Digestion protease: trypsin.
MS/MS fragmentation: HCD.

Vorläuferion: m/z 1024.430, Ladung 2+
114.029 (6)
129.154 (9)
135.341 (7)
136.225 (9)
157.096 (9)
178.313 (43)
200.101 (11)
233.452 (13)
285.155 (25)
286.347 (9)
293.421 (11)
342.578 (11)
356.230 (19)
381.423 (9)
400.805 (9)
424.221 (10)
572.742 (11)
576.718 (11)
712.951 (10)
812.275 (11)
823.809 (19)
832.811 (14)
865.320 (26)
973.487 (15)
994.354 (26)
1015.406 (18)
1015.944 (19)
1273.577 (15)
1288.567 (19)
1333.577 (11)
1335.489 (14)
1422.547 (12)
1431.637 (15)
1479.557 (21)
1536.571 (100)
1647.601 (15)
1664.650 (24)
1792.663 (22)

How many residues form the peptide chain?
17 residues in total.

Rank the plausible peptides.
VGVGAQGGSC[Nethylmaleimide]LEC[Nethylmaleimide]DFC[Nethylmaleimide]K - 0.99

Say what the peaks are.
y11 = 1536.571 | y5 = 865.320 | y6 = 994.354 | int. GVGA = 285.155 | y12 = 1664.650 | y14 = 1792.663 | y10 = 1479.557 | y12-H2O^2 = 823.809 | parent-H2O^2 = 1015.406 | y12-NH3 = 1647.601 | y8 = 1335.489 | y12^2 = 832.811 | y9 = 1422.547 | int. AQ = 200.101 | b2 = 157.096

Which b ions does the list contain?
b2.

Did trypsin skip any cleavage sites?
There are none.

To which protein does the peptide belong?
BY PROTMAP: gi|342320884|gb|EGU12822.1| NADP-dependent alcohol dehydrogenase [Rhodotorula glutinis ATCC 204091] (FGENESH: predicted gene_5.169, A0A0K3CCX8, Rhodotorula toruloides), residues 303 to 319 (not unique: other genes encoding it, 2).

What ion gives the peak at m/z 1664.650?
At m/z 1664.650 the ion is y12, which denotes the last 12 residues (QGGSCLECDFCK), charge 1+.